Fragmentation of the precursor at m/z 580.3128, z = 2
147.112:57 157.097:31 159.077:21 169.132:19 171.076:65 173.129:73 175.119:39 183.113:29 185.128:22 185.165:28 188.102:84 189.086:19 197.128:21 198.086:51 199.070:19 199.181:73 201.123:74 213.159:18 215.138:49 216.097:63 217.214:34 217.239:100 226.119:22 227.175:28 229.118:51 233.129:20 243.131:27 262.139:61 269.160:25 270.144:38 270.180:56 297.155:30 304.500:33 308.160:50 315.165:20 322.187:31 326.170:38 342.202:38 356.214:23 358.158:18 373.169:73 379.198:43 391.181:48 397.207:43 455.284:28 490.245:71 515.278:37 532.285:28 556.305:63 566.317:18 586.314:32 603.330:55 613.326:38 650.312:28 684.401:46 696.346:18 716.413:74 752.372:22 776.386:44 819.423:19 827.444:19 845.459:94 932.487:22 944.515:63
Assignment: NTVELLVEDK [0.99]
Molecular formula: C50H86N12O19 | Mass error: -1.9 ppm | Share of listed intensity explained: 35% | Bond coverage: 8 of 9 | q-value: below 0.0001 | From protein: Filamin-B (FLNB, O75369) | Protein positions: 400-409 | Protein's organism: Homo sapiens | Residues the ladder does not order: N1-T2
Peaks accounted for: y1 at 147.112, y2 at 262.139, y3 at 391.181, y4 at 490.245, y5 at 603.330, y6 at 716.413, y7 at 845.459, b2 at 216.097, b3 at 315.165, y3-H2O at 373.169, y7-H2O at 827.444, b2-H2O at 198.086, b2-NH3 at 199.070, b3-H2O at 297.155, a2 at 188.102, internal-VEL at 342.202, internal-ELL at 356.214, internal-VELL at 455.284

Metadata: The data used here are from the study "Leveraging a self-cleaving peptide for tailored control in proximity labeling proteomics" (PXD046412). Sample from Homo sapiens. Protein cleavage by trypsin. Recorded on Q Exactive HF. Note that fragments of known charge are reported as if singly charged.